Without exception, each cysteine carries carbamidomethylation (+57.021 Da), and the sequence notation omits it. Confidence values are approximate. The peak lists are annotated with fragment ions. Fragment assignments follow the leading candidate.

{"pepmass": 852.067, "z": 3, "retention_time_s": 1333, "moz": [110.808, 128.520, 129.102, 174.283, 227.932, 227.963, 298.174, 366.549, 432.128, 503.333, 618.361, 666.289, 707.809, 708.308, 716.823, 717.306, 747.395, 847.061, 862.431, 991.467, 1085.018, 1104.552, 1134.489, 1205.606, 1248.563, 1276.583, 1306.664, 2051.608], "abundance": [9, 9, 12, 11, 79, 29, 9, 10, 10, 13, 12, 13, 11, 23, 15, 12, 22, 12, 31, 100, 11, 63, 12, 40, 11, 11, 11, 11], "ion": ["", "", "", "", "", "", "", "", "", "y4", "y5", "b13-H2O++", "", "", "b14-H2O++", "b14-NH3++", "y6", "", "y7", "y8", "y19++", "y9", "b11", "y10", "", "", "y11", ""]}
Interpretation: NDGVKESSESTNTTIEDEDTKVR (0.90)
Modifications: none
Share of listed intensity explained: 58%
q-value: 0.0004

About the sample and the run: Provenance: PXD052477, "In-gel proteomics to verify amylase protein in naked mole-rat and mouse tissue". The study's record names Mus musculus and Heterocephalus glaber. Sample conditions: extract: in-gel tryptic digest. The enzyme used for digestion was trypsin. For these measurements the instrument was Orbitrap Exploris 480 and fragmentation was done by HCD.